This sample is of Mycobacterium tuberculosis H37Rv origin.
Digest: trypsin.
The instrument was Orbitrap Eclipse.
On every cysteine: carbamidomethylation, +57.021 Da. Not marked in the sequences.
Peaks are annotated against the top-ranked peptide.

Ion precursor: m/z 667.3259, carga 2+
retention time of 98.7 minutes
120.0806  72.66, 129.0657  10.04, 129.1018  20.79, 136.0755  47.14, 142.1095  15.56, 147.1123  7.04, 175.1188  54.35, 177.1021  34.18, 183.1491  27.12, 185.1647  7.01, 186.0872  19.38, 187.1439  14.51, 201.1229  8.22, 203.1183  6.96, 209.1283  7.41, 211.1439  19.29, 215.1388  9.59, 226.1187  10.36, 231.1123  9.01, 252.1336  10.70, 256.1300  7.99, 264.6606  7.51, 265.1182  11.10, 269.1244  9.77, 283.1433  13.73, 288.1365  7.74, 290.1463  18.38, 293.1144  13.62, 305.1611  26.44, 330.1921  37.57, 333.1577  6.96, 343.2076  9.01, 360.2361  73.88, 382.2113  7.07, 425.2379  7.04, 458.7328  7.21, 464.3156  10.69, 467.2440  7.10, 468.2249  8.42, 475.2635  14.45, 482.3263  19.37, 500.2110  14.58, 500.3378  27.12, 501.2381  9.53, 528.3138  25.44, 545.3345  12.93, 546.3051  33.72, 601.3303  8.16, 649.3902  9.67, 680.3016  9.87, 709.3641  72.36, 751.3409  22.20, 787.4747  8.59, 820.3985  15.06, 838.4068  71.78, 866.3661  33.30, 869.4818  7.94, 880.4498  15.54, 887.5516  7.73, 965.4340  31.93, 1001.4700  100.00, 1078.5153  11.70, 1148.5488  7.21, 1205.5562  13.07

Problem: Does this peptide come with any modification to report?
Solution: The answer is no.

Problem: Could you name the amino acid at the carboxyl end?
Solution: Residue: arginine (R).

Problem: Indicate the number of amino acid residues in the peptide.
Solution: A total of 13 residues.

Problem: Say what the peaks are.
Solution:
* 175.1188 = y1 +R
* 290.1463 = y2 +D
* 680.3016 = y6
* 751.3409 = y7 +A
* 866.3661 = y8 +D
* 965.4340 = y9 +V
* 1078.5153 = y10 +L
* 256.1300 = b3 +SAP
* 425.2379 = int. PLVD
* 120.0806 = immonium F

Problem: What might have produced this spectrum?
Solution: SAPLVDAFAGDDR (confidence 99%)
Likely co-fragmented peptide: GAGFYEYADGKR [z=2] - b2 129.0657, b3 186.0872, b4 333.1577, y3 360.2361, y4 475.2635, y6 709.3641, y7 838.4068, y8 1001.4700, y10 1205.5562